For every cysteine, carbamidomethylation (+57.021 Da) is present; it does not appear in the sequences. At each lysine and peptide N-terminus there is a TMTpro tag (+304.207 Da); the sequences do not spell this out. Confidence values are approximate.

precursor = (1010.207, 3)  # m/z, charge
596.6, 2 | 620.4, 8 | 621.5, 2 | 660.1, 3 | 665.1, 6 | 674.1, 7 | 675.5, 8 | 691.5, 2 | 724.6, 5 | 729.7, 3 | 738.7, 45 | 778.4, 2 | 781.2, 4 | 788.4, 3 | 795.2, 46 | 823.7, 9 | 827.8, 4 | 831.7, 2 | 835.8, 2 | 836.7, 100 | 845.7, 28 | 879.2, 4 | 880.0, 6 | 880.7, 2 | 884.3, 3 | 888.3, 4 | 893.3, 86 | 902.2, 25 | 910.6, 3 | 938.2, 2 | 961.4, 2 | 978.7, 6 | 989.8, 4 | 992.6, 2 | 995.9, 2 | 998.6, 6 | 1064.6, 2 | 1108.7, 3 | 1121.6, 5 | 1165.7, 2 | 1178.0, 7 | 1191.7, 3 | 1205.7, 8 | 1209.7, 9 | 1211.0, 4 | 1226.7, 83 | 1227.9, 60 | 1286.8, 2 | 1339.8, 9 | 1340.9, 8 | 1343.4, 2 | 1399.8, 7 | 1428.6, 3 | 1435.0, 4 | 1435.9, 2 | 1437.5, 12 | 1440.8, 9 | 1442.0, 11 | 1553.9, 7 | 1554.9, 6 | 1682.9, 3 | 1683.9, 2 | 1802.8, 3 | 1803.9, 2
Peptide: SLDASTQTTHELTIPNNLIGCIIGR (confidence 99%)
Theoretical neutral mass: 3027.5984 Da; Explained intensity: 44%; Cleavages seen: 13 of 24; From protein: Poly(rC)-binding protein 1 (PCBP1, Q15365); Protein positions: 273-297; Peptide ends: one end was not made by the enzyme; Order taken from the database: S1-D3, T6-T8, P15-N17, G20-R25
Assigned peaks:
620.4 → b3
621.5 → b3 isotope
675.5 → y6
691.5 → b4
738.7 → b11 2+
778.4 → b5
788.4 → y7
795.2 → b12 2+
845.7 → b13 2+
902.2 → b14 2+
910.6 → y16 2+
1064.6 → b17 2+
1108.7 → b8
1191.7 → b9-H2O
1209.7 → b9
1226.7 → y11
1339.8 → y12
1340.9 → y12 isotope
1440.8 → y13
1553.9 → y14
1554.9 → y14 isotope
1682.9 → y15
1683.9 → y15 isotope
1802.8 → b14
1803.9 → b14 isotope

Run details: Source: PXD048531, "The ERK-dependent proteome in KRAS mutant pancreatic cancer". This one is from Homo sapiens. The study maps ERK-dependent protein and phosphosite changes in KRAS mutant pancreatic cancer cell lines treated with the selective ERK1/2 inhibitor SCH772984 or DMSO for 1 and 24 h. Each cell line forms one TMTpro 16-plex set (quadruplicates per condition and time), fractionated by high-pH reversed phase and analysed for global proteome and Fe-NTA/TiO2-enriched phosphoproteome. Sample conditions: material: cultured cells; health: pancreatic ductal adenocarcinoma (KRAS mutant); extract: total peptides (global proteome); multiplexed conditions: SCH772984 1 uM vs vehicle (DMSO), 1 h and 24 h; fraction: 16. The protein sample was treated with trypsin for digestion. Mass spectrometer: Orbitrap Fusion Lumos. Fragmentation method: CID. Expect fragment mass errors of up to 0.5 m/z.